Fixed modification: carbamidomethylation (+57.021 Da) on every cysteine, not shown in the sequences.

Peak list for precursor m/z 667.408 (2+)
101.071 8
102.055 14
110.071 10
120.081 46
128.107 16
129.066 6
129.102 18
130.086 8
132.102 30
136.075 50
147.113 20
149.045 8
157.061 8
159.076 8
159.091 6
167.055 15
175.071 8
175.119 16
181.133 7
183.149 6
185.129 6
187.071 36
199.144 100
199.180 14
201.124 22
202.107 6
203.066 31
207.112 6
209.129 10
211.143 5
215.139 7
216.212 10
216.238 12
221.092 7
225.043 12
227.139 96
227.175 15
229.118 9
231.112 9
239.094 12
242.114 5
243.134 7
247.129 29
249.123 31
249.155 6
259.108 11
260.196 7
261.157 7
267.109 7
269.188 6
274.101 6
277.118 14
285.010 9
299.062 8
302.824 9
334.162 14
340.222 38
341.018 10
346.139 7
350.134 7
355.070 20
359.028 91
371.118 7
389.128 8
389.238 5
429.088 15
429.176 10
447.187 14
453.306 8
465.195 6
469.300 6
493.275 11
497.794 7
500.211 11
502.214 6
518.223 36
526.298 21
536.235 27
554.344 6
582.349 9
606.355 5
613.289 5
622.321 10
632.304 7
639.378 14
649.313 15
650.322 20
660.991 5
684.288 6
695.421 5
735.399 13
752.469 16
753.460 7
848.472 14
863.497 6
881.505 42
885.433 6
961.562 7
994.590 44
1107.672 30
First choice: [Acetyl]-ALLLEILHEIK (likely)
Explained peaks: 102.055 (Imm-E), 110.071 (Imm-H), 129.102 (y1-H2O), 130.086 (y1-NH3), 147.113 (y1), 199.144 (a2), 209.129 (b2-H2O), 227.139 (b2), 260.196 (y2), 340.222 (b3), 389.238 (y3), 453.306 (b4), 469.300 (internal LLLE), 493.275 (internal EILH), 497.794 (y8(2+)), 526.298 (y4), 554.344 (y9(2+)), 582.349 (b5), 639.378 (y5), 752.469 (y6), 863.497 (y7-H2O), 881.505 (y7), 994.590 (y8), 1107.672 (y9)

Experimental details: Source species: Mus musculus. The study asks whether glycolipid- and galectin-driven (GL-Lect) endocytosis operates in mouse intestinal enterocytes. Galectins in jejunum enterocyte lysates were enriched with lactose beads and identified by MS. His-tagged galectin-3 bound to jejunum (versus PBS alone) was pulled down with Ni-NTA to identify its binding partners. The sample: strain: C57BL/6; material: jejunum enterocytes. The proteins had been digested by trypsin. Fragmentation was carried out by HCD.